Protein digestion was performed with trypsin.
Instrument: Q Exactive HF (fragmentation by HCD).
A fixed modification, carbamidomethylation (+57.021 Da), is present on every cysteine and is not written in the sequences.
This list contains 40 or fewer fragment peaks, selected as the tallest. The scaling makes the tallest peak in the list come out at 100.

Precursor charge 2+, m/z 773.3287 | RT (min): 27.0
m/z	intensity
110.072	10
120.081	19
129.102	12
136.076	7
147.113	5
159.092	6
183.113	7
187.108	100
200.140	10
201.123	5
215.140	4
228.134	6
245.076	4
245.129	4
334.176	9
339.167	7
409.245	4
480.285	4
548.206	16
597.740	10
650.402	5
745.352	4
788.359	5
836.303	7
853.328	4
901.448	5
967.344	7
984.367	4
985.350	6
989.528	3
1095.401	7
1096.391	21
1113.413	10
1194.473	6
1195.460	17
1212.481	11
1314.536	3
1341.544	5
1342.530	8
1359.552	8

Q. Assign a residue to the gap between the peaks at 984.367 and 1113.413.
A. Gap: 129.046 | Match: glutamate (E) | Residue mass: 129.043

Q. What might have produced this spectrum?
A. {"QVEDEDHMEVFPA": "high"}

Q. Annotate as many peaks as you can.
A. y2 = 187.11, b9-17 = 1096.39, imm F = 120.08, b10-17 = 1195.46, b9-18^2 = 548.21, b10 = 1212.48, a2 = 200.14, b9 = 1113.41, imm H = 110.07, b10-18^2 = 597.74, y3 = 334.18, b11-17 = 1342.53, b11 = 1359.55, b3-18 = 339.17, b9-18 = 1095.40, b7-17 = 836.30, b8-17 = 967.34, b10-18 = 1194.47, b2 = 228.13, b11-18 = 1341.54, int(ED) = 245.08, int(FP) = 245.13, b8 = 984.37, b7 = 853.33

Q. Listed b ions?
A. b2, b7, b8, b9, b10 and b11.

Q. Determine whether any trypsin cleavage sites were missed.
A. None were missed.